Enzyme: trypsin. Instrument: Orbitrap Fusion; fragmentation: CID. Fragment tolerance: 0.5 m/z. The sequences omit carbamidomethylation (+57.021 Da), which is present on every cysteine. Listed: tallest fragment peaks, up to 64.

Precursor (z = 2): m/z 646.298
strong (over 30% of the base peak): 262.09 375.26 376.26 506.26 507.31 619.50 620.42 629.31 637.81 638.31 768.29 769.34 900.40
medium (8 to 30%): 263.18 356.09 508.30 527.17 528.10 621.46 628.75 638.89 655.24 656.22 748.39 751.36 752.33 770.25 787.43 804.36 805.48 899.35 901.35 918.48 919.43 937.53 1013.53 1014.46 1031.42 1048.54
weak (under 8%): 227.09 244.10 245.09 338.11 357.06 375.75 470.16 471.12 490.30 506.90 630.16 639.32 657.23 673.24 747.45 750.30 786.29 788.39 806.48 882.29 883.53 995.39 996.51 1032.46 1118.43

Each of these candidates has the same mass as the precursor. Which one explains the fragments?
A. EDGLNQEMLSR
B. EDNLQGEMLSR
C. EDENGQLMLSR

Result: C, EDENGQLMLSR.

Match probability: 99%
Marked peaks:
b2-18: 227.09
y2-18: 244.10
y2: 262.09
b3-18: 356.09
y3: 375.26
b4-18: 470.16
b4-17: 471.12
y4: 506.26
b5-18: 527.17
y5: 619.50
b6-18: 655.24
b6-17: 656.22
b6-17 M+1: 657.23
b6: 673.24
y6: 747.45
b7-18: 768.29
b7-17: 769.34
b7-17 M+1: 770.25
b7: 786.29
y7-17: 787.43
y7-17 M+1: 788.39
y7: 804.36
b8-18: 899.35
y8: 918.48